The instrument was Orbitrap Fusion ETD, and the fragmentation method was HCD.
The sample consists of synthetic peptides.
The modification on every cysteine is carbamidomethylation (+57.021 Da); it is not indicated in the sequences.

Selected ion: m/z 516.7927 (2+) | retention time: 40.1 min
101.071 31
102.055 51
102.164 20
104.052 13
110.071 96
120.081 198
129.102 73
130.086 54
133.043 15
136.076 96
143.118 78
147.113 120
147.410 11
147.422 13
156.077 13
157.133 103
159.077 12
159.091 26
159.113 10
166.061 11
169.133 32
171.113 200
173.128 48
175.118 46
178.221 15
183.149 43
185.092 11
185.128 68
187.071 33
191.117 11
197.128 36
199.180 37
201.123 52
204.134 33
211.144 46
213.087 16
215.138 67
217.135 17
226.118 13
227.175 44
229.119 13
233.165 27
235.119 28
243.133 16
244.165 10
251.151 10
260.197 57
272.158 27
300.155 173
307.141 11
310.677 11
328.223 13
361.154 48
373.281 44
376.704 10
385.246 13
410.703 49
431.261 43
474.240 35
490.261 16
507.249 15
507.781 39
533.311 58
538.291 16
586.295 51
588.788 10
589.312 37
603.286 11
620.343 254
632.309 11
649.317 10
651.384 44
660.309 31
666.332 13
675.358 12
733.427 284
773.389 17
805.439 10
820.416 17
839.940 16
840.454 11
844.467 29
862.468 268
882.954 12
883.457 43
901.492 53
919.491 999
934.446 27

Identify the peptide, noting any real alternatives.
IGELSCLLK - 99%

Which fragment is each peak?
E immonium (102.055); y1-H2O (129.102); y1-NH3 (130.086); C(cam) immonium (133.043); a2 (143.118); y1 (147.113); internal GE-CO (159.077); b2 (171.113); internal LS-CO (173.128); internal GE (187.071); internal LL-CO (199.180); internal LS (201.123); internal EL-CO (215.138); internal LL (227.175); internal EL (243.133); y2 (260.197); a3 (272.158); b3 (300.155); y5^2+ (310.677); internal LSC (361.154); y3 (373.281); internal LSCL (474.240); precursor-H2O^2+ (507.781); y4 (533.311); y5 (620.343); y6 (733.427); b7 (773.389); y7 (862.468); y8 (919.491)

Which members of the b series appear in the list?
b2, b3 and b7.

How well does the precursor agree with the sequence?
The error is +2.3 ppm, given a calculated m/z of 516.7915.

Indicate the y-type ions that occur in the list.
y1, y2, y3, y4, y5, y6, y7 and y8.